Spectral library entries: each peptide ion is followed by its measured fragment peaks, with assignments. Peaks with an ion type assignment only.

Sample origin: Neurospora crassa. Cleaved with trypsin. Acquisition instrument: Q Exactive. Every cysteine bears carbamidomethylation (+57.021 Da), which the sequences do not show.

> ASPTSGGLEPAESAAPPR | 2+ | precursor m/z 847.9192
	1338.679 (0.168) "y14"
	1251.643 (0.146) "y13"
	1194.600 (0.160) "y12"
	1137.595 (0.105) "y11"
	1024.502 (0.275) "y10"
	895.462 (1.000) "y9"
	812.407 (0.078) "y17++"
	598.331 (0.179) "y6"
	369.225 (0.334) "y3"
	352.200 (0.050) "y3-NH3"
	300.155 (0.044) "internal GLE"
	199.108 (0.128) "internal PT"
	175.119 (0.681) "y1"
	171.113 (0.123) "internal GL"
	112.087 (0.050) "immonium R-NH3"
Assignment confidence: 99%

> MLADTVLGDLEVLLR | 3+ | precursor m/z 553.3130
	1027.600 (0.119) "y9"
	914.528 (0.698) "y8"
	857.511 (0.122) "y7"
	742.484 (0.421) "y6"
	629.399 (1.000) "y5"
	613.298 (0.262) "b6-H2O"
	514.231 (0.216) "b5-H2O"
	500.355 (0.976) "y4"
	431.198 (0.207) "b4"
	401.286 (0.514) "y3"
	288.205 (0.379) "y2"
	286.140 (0.232) "internal LGD"
	271.176 (0.254) "y2-NH3"
	245.130 (0.184) "b2"
	243.133 (0.211) "internal LE"
	229.119 (0.129) "internal DL"
	217.138 (0.413) "a2"
	201.123 (0.293) "internal TV"
	175.119 (0.972) "y1"
	104.053 (0.105) "immonium M"
	102.055 (0.121) "immonium E"
Assignment confidence: 99%

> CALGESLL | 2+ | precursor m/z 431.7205
	402.179 (0.083) "b4"
	387.186 (0.079) "internal LGES"
	345.158 (0.509) "b3"
	232.075 (0.511) "b2"
	204.080 (0.283) "a2"
	133.043 (0.150) "a1"
	132.102 (1.000) "y1"
Assignment confidence: 95%

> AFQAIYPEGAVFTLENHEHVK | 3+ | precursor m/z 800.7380
	1253.626 (0.399) "y10"
	1106.557 (0.298) "y9"
	1005.512 (0.158) "y8"
	892.426 (0.192) "y7"
	853.927 (0.288) "y15++"
	763.384 (0.153) "y6"
	649.339 (0.137) "y5"
	454.229 (0.270) "internal PEGAV"
	418.208 (0.606) "b4"
	383.237 (0.181) "y3"
	355.161 (0.605) "internal PEGA"
	347.171 (0.835) "b3"
	313.187 (0.267) "internal QAI"
	284.124 (0.406) "internal PEG"
	276.134 (0.262) "internal FQ"
	237.135 (0.137) "internal HV"
	228.134 (0.136) "internal GAV"
	227.102 (0.397) "internal PE"
	219.113 (0.410) "b2"
	200.103 (0.342) "internal QA"
	199.107 (0.211) "internal PE-CO"
	191.118 (0.715) "a2"
	185.129 (0.138) "internal AI"
	172.108 (0.165) "internal QA-CO"
	171.113 (0.145) "internal AV"
	157.133 (0.144) "internal AI-CO"
	147.112 (0.152) "y1"
	136.076 (0.821) "immonium Y"
	129.102 (0.229) "y1-H2O"
	120.081 (0.947) "immonium F"
	110.072 (0.322) "immonium H"
	101.071 (1.000) "immonium Q"
Assignment confidence: 99%